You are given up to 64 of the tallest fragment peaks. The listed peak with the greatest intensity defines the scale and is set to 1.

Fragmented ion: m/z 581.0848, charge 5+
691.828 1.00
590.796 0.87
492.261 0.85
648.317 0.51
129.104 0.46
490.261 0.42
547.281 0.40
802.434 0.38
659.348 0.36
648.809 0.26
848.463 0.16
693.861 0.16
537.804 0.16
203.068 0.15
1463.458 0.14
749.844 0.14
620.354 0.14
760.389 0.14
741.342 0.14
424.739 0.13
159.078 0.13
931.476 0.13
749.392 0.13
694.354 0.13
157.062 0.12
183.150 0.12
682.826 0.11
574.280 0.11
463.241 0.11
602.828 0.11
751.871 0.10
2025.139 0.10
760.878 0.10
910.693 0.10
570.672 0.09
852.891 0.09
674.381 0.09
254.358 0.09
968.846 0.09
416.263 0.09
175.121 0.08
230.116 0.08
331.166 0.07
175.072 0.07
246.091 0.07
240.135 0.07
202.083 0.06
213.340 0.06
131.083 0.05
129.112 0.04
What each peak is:
175.121,y1
492.261,y4
620.354,y5
749.392,y6
848.463,y7
424.739,y7(2+)
490.261,y8(2+)
547.281,y9(2+)
590.796,y10(2+)
648.317,y11(2+)
691.828,y12(2+)
537.804,b10(2+)
659.348,b12(2+)
760.389,b14(2+)
682.826,y12-H2O(2+)
693.861,b13-H2O(2+)
694.354,b13-NH3(2+)
751.871,b14-NH3(2+)
852.891,b16-NH3(2+)
175.072,int. SD-CO
202.083,int. NS
203.068,int. SD
246.091,int. NM
Best match: KSGFTKPIQSENSDSDSNMVEKPYGR
Reliability: probable
Modifications: none; Theoretical neutral mass: 2900.3611 Da; Precursor error: +9.1 ppm; From protein: Ankyrin repeat domain-containing protein 12 (ANKRD12, Q6UB98); Position in protein: 3-28; Protein's organism: Homo sapiens; Residues the ladder does not order: K1-S10, E11-N12, S13-D14, P23-G25

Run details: Biological source: Homo sapiens. Ions fragmented via HCD.